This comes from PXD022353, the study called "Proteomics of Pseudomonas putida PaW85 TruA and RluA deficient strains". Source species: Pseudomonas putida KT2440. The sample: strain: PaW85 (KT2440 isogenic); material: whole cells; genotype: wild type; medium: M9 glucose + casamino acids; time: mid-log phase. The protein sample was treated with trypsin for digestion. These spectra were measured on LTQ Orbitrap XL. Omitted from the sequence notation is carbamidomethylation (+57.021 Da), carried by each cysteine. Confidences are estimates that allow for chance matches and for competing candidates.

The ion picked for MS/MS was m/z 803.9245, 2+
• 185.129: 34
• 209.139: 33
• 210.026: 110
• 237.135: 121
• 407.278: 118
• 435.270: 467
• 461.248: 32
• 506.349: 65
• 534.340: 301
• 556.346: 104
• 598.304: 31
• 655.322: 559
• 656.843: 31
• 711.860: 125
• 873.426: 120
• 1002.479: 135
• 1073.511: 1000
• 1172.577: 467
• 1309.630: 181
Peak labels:
461.248 → y4+
598.304 → y5+ +H
873.426 → y7+ +QF
1002.479 → y8+ +E
1073.511 → y9+ +A
1172.577 → y10+ +V
1309.630 → y11+ +H
655.322 → y11++
711.860 → y12++ +I
185.129 → b2+ +AL
435.270 → b4+ +IH
534.340 → b5+ +V
407.278 → a4+
209.139 → int(HV-CO)
237.135 → int(HV)
Peptide matches:
1. ALIHVAEQFHQASR - very high, 99%
Formula: C71H111N23O20
Calculated monoisotopic mass: 1605.8376 Da